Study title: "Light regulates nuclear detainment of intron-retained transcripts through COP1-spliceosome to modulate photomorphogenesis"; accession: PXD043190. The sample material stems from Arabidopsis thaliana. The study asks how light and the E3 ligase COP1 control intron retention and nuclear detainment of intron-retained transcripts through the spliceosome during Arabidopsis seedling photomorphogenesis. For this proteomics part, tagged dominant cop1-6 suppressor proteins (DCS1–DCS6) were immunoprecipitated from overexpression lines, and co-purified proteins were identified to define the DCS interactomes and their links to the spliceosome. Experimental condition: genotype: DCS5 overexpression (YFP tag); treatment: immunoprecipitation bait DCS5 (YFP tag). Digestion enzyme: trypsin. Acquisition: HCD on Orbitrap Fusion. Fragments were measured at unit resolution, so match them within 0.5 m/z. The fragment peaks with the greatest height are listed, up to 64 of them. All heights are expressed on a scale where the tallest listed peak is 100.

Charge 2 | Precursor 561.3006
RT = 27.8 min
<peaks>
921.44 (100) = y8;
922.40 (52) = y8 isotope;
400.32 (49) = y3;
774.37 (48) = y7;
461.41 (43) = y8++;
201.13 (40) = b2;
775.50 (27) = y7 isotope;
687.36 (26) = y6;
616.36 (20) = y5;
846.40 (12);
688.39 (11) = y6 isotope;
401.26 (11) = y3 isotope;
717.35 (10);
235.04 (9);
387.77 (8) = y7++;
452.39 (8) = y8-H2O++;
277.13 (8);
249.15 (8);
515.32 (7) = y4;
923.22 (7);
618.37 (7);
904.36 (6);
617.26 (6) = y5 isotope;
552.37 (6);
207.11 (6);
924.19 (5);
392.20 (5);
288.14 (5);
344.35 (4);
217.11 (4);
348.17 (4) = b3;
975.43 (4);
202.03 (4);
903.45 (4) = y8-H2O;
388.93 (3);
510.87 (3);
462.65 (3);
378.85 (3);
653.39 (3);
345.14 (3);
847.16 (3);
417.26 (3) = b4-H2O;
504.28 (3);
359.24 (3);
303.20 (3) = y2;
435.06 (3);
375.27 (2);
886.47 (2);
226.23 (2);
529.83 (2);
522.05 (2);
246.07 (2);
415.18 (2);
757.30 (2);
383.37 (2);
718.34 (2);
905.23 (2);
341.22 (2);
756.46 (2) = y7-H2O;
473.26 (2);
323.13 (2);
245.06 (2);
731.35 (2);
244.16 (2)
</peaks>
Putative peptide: TVFSATDPKR [99%]
Modifications: none
Calculated monoisotopic mass: 1120.5877 Da
Error: -0.9 ppm
Explained intensity: 73%
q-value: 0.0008
Precursor neutral mass: 1120.587 Da